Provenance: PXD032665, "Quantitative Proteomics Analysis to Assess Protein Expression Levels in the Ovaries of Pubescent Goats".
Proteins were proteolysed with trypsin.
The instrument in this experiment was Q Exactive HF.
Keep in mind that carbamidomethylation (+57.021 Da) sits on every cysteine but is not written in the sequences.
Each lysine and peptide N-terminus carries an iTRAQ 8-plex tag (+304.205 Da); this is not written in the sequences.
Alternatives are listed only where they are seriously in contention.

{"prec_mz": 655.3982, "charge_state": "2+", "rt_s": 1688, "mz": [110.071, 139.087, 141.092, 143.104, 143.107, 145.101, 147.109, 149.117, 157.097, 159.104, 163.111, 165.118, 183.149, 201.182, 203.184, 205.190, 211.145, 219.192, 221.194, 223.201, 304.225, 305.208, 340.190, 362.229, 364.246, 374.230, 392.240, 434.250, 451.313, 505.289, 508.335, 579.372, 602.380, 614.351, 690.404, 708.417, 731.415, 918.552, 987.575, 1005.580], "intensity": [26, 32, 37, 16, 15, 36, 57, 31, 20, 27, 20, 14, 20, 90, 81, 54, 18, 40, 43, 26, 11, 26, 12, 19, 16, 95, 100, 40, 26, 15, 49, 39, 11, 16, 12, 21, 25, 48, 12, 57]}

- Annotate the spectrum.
  y1 451.313, y2 508.335, y3 579.372, y4 708.417, y6 918.552, b1 392.240, b3 602.380, b4 731.415, y4-H2O 690.404, a1 364.246, intact tag 305.208

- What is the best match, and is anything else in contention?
  SPLEAGK
Reliability: high

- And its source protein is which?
  Aminopeptidase (A0A8C2PAQ7), residues 173 to 179 (other genes whose proteins hold it: 1).

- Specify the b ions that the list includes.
  b1, b3 and b4.

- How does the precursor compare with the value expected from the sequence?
  The error is -3.4 ppm, given a calculated m/z of 655.4004.

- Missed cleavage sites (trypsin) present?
  No missed cleavages.